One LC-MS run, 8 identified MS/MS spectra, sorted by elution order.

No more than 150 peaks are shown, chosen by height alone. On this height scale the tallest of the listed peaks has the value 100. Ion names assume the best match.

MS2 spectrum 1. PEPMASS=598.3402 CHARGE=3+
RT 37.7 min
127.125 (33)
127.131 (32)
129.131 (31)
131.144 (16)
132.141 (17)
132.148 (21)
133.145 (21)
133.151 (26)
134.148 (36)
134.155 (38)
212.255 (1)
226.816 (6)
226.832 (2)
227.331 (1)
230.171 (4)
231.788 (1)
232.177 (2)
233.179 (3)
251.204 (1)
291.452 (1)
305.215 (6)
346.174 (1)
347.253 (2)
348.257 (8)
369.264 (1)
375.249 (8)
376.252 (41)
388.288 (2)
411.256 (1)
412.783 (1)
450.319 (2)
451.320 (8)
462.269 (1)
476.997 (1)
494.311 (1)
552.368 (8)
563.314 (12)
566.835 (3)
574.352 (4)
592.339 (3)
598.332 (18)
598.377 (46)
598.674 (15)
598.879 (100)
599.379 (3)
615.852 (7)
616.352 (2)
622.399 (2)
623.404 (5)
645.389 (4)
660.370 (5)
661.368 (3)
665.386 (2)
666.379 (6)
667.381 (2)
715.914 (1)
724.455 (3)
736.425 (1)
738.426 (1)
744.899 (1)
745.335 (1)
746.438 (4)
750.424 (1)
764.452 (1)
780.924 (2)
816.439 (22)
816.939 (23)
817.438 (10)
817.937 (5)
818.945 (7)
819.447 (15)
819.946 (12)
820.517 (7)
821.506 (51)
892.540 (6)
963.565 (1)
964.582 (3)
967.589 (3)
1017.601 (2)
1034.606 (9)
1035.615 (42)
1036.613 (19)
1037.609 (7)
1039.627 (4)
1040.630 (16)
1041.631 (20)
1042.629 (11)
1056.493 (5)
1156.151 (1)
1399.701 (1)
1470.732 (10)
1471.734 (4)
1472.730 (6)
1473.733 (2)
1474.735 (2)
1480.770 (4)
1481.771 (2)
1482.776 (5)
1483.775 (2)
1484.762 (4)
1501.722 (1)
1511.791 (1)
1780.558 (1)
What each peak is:
127.13: tag reporter
127.13: tag reporter
129.13: tag reporter
131.14: tag reporter
132.14: tag reporter
132.15: tag reporter
133.15: tag reporter
133.15: tag reporter
134.15: tag reporter
134.16: tag reporter
305.22: whole tag
346.17: y3-NH3
369.26: b1²⁺
412.78: b2²⁺
462.27: y4
494.31: b3²⁺
563.31: y5
592.34: prec-H2O³⁺
615.85: b5²⁺
616.35: b5²⁺ iso1
666.38: b6²⁺
715.91: b7²⁺
750.42: b8-H2O²⁺
1056.49: y9
Match: (+304.21)-K(+304.21)SYQDTVSTR (prob. 0.90)
Mods: a TMTpro tag on the N-terminus and a TMTpro tag on K1
Formula: C65[13C]14H131N17[15N]4O25
Calculated monoisotopic mass: 1791.9976 Da
Bond coverage: 6 of 9
Protein's organism: Bdellovibrio bacteriovorus
Residues whose order the peaks leave open: Q4-D5, S8-R10

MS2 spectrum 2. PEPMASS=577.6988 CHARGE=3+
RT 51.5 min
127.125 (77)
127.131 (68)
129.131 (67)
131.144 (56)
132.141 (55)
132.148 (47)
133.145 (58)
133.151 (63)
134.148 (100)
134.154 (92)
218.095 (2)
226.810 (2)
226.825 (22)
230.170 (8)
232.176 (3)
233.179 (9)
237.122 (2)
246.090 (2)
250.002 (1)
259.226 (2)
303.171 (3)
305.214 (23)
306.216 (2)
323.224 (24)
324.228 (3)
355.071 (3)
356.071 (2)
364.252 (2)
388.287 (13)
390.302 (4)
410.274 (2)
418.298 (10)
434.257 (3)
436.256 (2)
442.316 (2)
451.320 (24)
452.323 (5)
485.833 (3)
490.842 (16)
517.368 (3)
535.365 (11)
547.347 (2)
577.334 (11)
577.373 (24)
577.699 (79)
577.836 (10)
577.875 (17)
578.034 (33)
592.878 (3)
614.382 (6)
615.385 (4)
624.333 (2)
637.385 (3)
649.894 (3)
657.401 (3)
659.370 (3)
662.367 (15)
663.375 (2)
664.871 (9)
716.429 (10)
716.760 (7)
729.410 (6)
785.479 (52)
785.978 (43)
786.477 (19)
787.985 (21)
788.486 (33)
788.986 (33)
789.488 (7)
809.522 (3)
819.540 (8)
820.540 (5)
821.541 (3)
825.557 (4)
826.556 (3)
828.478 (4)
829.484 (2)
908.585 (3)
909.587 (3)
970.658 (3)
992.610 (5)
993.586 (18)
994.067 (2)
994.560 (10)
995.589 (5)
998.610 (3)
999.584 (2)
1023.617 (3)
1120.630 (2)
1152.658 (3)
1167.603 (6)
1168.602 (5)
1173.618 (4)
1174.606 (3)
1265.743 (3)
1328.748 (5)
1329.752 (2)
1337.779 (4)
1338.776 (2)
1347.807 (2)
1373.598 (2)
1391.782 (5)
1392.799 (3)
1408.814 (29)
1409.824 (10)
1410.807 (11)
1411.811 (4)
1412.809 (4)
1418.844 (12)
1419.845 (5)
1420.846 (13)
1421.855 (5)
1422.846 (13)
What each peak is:
127.13: tag reporter
127.13: tag reporter
129.13: tag reporter
131.14: tag reporter
132.14: tag reporter
132.15: tag reporter
133.15: tag reporter
133.15: tag reporter
134.15: tag reporter
134.15: tag reporter
305.21: whole tag
306.22: whole tag iso1
390.30: a1
418.30: b1
442.32: y2²⁺
451.32: y1
452.32: y1 iso1
485.83: y3²⁺
535.37: y4²⁺
547.35: b2
577.70: prec³⁺
578.03: prec³⁺ iso1
592.88: y5²⁺
657.40: y6²⁺
662.37: b3
663.38: b3 iso1
970.66: y3
Match: (+304.21)-IEDVSK(+304.21)K(+304.21) (prob. 0.90)
Mods: a TMTpro tag on the N-terminus, a TMTpro tag on K6 and a TMTpro tag on K7
Formula: C59[13C]21H138N12[15N]6O22
Calculated monoisotopic mass: 1730.0760 Da
Bond coverage: 6 of 6
Protein's organism: Bdellovibrio bacteriovorus
Residues whose order the peaks leave open: none

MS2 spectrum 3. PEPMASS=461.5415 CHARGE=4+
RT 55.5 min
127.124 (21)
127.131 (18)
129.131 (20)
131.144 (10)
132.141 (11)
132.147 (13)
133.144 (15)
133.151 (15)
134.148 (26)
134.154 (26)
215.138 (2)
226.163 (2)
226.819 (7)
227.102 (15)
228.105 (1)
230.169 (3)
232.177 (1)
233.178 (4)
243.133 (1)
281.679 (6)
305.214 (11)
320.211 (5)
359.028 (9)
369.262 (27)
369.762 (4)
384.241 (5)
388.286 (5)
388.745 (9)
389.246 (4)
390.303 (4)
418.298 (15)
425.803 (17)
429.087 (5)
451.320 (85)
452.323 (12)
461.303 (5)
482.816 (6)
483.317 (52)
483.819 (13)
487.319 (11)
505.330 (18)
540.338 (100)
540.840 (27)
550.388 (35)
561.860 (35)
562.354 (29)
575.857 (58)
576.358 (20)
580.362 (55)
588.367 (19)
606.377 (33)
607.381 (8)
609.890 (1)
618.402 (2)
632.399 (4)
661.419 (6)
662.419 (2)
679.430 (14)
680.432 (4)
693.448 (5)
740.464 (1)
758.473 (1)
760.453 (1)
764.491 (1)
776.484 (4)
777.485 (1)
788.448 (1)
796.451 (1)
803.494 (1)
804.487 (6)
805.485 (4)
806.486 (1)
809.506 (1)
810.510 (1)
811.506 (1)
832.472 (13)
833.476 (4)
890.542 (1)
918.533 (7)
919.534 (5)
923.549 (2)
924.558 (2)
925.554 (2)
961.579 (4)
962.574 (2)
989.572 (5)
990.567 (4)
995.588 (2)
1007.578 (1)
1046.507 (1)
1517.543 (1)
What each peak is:
127.12: tag reporter
127.13: tag reporter
129.13: tag reporter
131.14: tag reporter
132.14: tag reporter
132.15: tag reporter
133.14: tag reporter
133.15: tag reporter
134.15: tag reporter
134.15: tag reporter
215.14: internal LE-CO
226.16: y1²⁺
243.13: internal LE
281.68: y2-H2O²⁺
305.21: whole tag
369.26: b1²⁺
369.76: b1²⁺ iso1
425.80: b2²⁺
451.32: y1
452.32: y1 iso1
483.32: b3²⁺
483.82: b3²⁺ iso1
540.34: b4²⁺
540.84: b4²⁺ iso1
562.35: y2-H2O
575.86: b5²⁺
576.36: b5²⁺ iso1
580.36: y2
632.40: b6²⁺
693.45: y3
Match: (+304.21)-K(+304.21)IDNALEK(+304.21) (prob. 0.99)
Mods: a TMTpro tag on the N-terminus, a TMTpro tag on K1 and a TMTpro tag on K8
Formula: C64[13C]21H146N14[15N]6O23
Calculated monoisotopic mass: 1842.1396 Da
Bond coverage: 7 of 7
Protein's organism: Bdellovibrio bacteriovorus
Residues whose order the peaks leave open: none
Looks chimeric with: (+304.21)-LSTPEVK(+304.21), 3+, precursor 461.29. Ions: b2 505.33, y2 550.39, b3 606.38, y3 679.43, y4 776.48, b5 832.47

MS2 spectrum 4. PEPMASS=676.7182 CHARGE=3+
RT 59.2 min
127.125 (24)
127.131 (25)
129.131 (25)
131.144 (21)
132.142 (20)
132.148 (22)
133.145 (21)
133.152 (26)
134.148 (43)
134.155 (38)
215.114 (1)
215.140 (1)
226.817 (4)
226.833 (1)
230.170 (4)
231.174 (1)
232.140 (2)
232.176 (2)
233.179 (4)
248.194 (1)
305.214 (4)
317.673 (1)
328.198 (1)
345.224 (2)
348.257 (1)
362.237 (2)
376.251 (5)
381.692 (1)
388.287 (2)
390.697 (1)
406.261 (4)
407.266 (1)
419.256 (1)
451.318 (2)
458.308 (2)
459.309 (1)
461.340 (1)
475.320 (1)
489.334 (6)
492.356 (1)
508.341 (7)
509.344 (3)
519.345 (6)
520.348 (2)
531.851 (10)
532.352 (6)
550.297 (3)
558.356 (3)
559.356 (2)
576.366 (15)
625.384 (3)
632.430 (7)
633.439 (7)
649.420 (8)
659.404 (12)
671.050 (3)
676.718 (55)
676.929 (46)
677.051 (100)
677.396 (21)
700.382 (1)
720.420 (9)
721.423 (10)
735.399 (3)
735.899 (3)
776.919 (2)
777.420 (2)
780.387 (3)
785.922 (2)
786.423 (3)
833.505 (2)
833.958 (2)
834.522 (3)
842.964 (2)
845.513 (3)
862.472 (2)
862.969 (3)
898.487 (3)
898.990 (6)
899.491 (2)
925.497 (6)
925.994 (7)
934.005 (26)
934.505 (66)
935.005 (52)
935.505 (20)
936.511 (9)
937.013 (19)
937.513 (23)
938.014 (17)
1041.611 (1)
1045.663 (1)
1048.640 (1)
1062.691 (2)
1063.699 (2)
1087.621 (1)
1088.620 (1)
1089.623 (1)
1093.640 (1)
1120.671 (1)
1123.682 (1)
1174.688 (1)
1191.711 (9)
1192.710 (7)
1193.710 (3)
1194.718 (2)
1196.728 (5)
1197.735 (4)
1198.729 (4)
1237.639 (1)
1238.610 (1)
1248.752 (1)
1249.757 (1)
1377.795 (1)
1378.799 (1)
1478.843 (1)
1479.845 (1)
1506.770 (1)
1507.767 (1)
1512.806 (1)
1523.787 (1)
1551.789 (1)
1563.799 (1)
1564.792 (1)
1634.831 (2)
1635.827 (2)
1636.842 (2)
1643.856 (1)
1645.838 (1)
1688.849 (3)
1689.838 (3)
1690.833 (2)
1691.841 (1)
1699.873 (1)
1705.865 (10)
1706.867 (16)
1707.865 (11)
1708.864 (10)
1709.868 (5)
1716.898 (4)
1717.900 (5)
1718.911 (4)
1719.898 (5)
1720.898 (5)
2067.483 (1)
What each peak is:
127.13: tag reporter
127.13: tag reporter
129.13: tag reporter
131.14: tag reporter
132.14: tag reporter
132.15: tag reporter
133.15: tag reporter
133.15: tag reporter
134.15: tag reporter
134.16: tag reporter
215.11: y2-NH3
232.14: y2
305.21: whole tag
328.20: y3-NH3
345.22: y3
362.24: b1
419.26: b2
458.31: y4
459.31: y4 iso1
531.85: y7²⁺
532.35: y7²⁺ iso1
550.30: b3
676.72: prec³⁺
677.05: prec³⁺ iso1
735.40: b9²⁺
735.90: b9²⁺ iso1
776.92: b10-H2O²⁺
777.42: b10-H2O²⁺ iso1
780.39: b5
785.92: b10²⁺
786.42: b10²⁺ iso1
833.96: y13²⁺
1045.66: y7-NH3
1062.69: y7
1063.70: y7 iso1
1248.75: y9
1249.76: y9 iso1
1377.80: y10
1378.80: y10 iso1
1478.84: y11
1479.85: y11 iso1
Match: (+304.21)-GGMTEADK(+304.21)ATLLGR (prob. 0.90)
Mods: a TMTpro tag on the N-terminus and a TMTpro tag on K8
Formula: C74[13C]14H152N20[15N]4O27S
Calculated monoisotopic mass: 2027.1331 Da
Bond coverage: 10 of 13
Protein's organism: Bdellovibrio bacteriovorus
Residues whose order the peaks leave open: A6-D7, K8-A9, G13-R14

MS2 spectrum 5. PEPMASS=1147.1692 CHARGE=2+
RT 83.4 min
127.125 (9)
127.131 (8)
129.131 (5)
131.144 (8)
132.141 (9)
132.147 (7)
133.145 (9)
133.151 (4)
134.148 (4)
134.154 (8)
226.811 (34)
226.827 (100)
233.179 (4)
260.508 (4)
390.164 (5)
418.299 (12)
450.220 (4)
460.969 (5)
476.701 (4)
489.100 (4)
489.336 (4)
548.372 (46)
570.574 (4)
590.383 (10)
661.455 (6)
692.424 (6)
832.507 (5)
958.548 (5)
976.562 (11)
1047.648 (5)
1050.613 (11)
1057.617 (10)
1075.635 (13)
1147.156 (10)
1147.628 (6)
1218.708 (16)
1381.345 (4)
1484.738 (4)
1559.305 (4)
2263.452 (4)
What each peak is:
127.13: tag reporter
127.13: tag reporter
129.13: tag reporter
131.14: tag reporter
132.14: tag reporter
132.15: tag reporter
133.15: tag reporter
133.15: tag reporter
134.15: tag reporter
134.15: tag reporter
390.16: internal PYE
418.30: b1
489.34: b2
548.37: y2
590.38: b3
661.46: y3
832.51: b5
958.55: b7-H2O
976.56: b7
1050.61: y6
1057.62: b8-H2O
1075.64: b8
1218.71: y8
Match: (+304.21)-LATIEGSVPAPYELPK(+304.21) (prob. 0.99)
Mods: a TMTpro tag on the N-terminus and a TMTpro tag on K16
Formula: C94[13C]14H175N19[15N]4O30
Calculated monoisotopic mass: 2292.3226 Da
Bond coverage: 9 of 15
Protein's organism: Bdellovibrio bacteriovorus
Residues whose order the peaks leave open: I4-E5, G6-S7, P9-A10, P11-E13, P15-K16

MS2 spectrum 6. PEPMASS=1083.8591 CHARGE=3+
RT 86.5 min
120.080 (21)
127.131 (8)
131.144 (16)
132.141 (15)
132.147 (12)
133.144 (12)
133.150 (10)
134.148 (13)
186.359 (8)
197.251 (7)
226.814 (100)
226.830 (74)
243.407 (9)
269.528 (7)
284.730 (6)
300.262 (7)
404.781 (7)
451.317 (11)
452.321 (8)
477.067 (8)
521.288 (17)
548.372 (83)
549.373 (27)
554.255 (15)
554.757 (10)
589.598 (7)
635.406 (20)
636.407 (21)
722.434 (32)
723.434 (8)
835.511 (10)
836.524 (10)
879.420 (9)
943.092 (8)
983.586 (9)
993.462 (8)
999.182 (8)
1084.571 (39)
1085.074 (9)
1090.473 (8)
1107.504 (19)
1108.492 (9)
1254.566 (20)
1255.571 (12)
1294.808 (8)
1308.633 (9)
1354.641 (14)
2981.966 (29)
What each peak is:
120.08: imm F
127.13: tag reporter
131.14: tag reporter
132.14: tag reporter
132.15: tag reporter
133.14: tag reporter
133.15: tag reporter
134.15: tag reporter
451.32: y1
521.29: b2
548.37: y2
549.37: y2 iso1
635.41: y3
722.43: y4
723.43: y4 iso1
835.51: y5
879.42: b5
993.46: b6
1090.47: b8-NH3
1107.50: b8
1254.57: b9
1255.57: b9 iso1
Match: (+304.21)-TDWGDNGGFVSDFYSNNSFLSSPK(+304.21) (prob. 0.90)
Mods: a TMTpro tag on the N-terminus and a TMTpro tag on K24
Formula: C134[13C]14H211N31[15N]4O47
Calculated monoisotopic mass: 3248.5548 Da
Bond coverage: 10 of 23
Protein's organism: Bdellovibrio bacteriovorus
Residues whose order the peaks leave open: T1-D2, W3-D5, V10-F19

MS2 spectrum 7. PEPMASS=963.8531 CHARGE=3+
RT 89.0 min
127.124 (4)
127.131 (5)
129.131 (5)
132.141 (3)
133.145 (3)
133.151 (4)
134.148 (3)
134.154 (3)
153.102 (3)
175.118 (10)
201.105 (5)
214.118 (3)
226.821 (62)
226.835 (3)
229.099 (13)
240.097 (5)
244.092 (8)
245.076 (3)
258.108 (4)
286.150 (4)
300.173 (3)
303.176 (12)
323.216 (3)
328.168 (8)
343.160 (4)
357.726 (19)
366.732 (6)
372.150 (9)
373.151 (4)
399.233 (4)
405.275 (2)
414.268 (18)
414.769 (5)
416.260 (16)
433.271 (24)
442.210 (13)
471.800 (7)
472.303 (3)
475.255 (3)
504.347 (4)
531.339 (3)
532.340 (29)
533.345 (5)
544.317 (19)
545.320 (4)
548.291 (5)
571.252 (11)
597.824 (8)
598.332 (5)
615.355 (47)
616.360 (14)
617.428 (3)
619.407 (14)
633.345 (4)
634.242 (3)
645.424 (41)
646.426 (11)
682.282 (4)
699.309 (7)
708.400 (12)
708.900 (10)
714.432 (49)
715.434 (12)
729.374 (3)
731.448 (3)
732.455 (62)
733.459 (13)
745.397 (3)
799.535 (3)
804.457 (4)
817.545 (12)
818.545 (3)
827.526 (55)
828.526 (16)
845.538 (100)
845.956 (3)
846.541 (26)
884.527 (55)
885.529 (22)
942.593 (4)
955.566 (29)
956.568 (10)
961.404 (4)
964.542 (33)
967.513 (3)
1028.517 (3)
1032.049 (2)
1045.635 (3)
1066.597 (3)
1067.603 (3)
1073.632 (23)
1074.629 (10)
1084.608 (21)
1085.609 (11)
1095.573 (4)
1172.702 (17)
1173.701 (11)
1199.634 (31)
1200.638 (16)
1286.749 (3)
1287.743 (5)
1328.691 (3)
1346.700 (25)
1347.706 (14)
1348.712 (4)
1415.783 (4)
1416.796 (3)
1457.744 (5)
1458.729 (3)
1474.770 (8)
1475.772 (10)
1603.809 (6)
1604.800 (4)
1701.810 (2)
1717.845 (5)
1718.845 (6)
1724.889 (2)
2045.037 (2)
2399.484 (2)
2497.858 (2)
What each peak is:
127.12: tag reporter
127.13: tag reporter
129.13: tag reporter
132.14: tag reporter
133.15: tag reporter
133.15: tag reporter
134.15: tag reporter
134.15: tag reporter
175.12: y1
201.11: internal PM-CO
214.12: internal VN
229.10: internal PM
240.10: internal EQ-H2O
244.09: internal NE
245.08: internal DE
258.11: internal EQ
286.15: y2-NH3
303.18: y2
328.17: internal PMV
343.16: internal VNE
372.15: internal NEQ
373.15: internal NEQ iso1
399.23: y3-NH3
405.28: a1
416.26: y3
433.27: b1
442.21: internal PMVN
504.35: a2
532.34: b2
533.35: b2 iso1
544.32: y4
545.32: y4 iso1
571.25: internal PMVNE
615.36: y5
616.36: y5 iso1
617.43: a3
645.42: b3
646.43: b3 iso1
699.31: internal PMVNEQ
729.37: y13-NH3²⁺
732.46: b4
733.46: b4 iso1
817.55: a5
818.55: a5 iso1
827.53: b5-H2O
828.53: b5-H2O iso1
845.54: b5
846.54: b5 iso1
884.53: y8
885.53: y8 iso1
942.59: b6
955.57: y9
956.57: y9 iso1
1045.64: a7
1066.60: y10-H2O
1067.60: y10-H2O iso1
1073.63: b7
1074.63: b7 iso1
1084.61: y10
1085.61: y10 iso1
1172.70: b8
1173.70: b8 iso1
1199.63: y11
1200.64: y11 iso1
1286.75: b9
1287.74: b9 iso1
1328.69: y12-H2O
1346.70: y12
1347.71: y12 iso1
1348.71: y12 iso2
1415.78: b10
1416.80: b10 iso1
1457.74: y13-NH3
1474.77: y13
1475.77: y13 iso1
1603.81: y14
1604.80: y14 iso1
1717.85: y15
1718.85: y15 iso1
Match: (+304.21)-QVISLPMVNEQFDEAGLVAQLQR (prob. 0.99)
Mods: a TMTpro tag on the N-terminus
Formula: C121[13C]7H210N32[15N]2O39S
Calculated monoisotopic mass: 2888.5391 Da
Bond coverage: 20 of 22
Protein's organism: Bdellovibrio bacteriovorus
Residues whose order the peaks leave open: G16-V18

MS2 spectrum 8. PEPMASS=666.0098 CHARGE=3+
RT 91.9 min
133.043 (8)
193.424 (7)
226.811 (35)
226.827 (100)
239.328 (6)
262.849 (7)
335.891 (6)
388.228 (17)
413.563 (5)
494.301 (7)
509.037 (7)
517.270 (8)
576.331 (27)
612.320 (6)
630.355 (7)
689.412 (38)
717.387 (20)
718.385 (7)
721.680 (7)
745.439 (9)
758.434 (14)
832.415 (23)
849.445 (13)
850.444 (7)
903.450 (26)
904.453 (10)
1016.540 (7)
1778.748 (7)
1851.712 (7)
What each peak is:
133.04: imm C(cam)
388.23: y4
517.27: y5
576.33: b3
630.36: y6
689.41: b4
717.39: y7
718.39: y7 iso1
832.42: y8
849.45: b5
850.44: b5 iso1
903.45: y9
904.45: y9 iso1
1016.54: y10
Match: (+304.21)-EAALC(+57.02)MLADSIEAAAR (prob. 0.99)
Mods: a TMTpro tag on the N-terminus and carbamidomethylation on C5
Formula: C77[13C]7H143N21[15N]2O28S2
Calculated monoisotopic mass: 1995.0090 Da
Bond coverage: 10 of 15
Protein's organism: Bdellovibrio bacteriovorus
Residues whose order the peaks leave open: E1-A3, A13-R16

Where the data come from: Species of origin: Bdellovibrio bacteriovorus HD100. Conditions of this sample: strain: HD100 and K-12 MG1655; material: cell pellet; genotype: wild type; medium: Ca/HEPES buffer. enzyme=trypsin. MS instrument: Orbitrap Fusion Lumos.